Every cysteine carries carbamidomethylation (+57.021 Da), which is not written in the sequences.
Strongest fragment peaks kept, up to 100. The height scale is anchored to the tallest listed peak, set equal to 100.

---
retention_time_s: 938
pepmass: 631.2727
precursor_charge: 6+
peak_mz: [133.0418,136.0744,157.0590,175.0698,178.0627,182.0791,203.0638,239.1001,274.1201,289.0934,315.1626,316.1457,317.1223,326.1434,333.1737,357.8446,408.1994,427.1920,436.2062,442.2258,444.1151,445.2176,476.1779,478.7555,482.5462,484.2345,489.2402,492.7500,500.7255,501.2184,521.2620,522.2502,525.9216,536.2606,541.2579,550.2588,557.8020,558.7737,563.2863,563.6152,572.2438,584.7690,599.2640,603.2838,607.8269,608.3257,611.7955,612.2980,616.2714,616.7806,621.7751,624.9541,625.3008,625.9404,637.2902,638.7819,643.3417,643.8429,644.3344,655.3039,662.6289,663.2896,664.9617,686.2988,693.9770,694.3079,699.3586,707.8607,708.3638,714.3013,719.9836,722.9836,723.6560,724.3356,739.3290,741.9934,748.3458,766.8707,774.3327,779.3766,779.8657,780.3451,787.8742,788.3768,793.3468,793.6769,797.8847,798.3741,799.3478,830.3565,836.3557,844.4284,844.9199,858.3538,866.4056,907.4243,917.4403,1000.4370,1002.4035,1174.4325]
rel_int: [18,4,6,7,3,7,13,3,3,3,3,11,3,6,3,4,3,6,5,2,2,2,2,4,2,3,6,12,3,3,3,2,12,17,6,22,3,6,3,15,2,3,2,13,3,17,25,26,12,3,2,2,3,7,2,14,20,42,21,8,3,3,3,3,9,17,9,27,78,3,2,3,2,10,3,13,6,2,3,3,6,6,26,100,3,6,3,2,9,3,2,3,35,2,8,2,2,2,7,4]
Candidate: STHTLDKCGVCQGDGSSCTHVTGNYRKGN[+0.9840]NHLGY with an M+1 precursor (possible, 60%); alternatively STHTLDKCGVCQGDGSSCTHVTGN[+0.9840]YRKGNNHLGY with an M+1 precursor (unlikely, 15%); alternatively STHTLDKCGVCQGDGSSCTHVTGNYRKGNN[+0.9840]HLGY with an M+1 precursor (unlikely, 10%)
From protein: ADAMTS-like protein 2 (Adamtsl2, Q7TSK7)
Neutral mass: 3781.593 Da (M+1 peak)
Fragment ions under the best match:
y14-H2O++: 788.3768
y10++ isotope: 612.2980
y10++: 611.7955
b10++: 550.2588
immonium C(cam): 133.0418
b12++: 694.3079
y5: 603.2838
b6: 655.3039
y1: 182.0791
y4: 489.2402
b10-H2O++: 541.2579
b4: 427.1920
b3: 326.1434
immonium Y: 136.0744
y13-NH3++: 739.3290
y2: 239.1001
b13-NH3++: 714.3013
b9++: 500.7255
y10+++: 408.1994
internal CGV: 317.1223
internal KCGV: 445.2176
b9: 1000.4370
b6-H2O: 637.2902
y16-H2O++: 907.4243

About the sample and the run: The sample is from Mus musculus. Recorded for this sample: strain: HEK293T (expression host); material: purified recombinant ADAMTSL2-Myc-6xHis protein. Proteins were subjected to digestion with chymotrypsin. For these measurements the instrument was Q Exactive and fragmentation was done by HCD.